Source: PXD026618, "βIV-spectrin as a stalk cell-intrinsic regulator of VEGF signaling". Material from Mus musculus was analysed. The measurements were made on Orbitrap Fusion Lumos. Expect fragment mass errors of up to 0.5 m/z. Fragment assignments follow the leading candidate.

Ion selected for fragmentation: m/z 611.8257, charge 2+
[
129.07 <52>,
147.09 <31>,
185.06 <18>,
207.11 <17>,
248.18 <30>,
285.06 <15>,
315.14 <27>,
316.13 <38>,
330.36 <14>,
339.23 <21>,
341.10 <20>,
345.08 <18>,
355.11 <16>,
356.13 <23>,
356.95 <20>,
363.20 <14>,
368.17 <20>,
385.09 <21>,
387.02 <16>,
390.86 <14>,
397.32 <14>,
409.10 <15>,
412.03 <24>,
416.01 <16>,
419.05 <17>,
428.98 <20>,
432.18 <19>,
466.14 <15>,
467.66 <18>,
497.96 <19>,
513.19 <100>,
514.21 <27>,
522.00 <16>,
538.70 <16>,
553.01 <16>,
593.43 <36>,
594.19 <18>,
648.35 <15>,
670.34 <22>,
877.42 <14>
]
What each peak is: none
Likeliest peptide: not identified
Observed mass: 1221.637 Da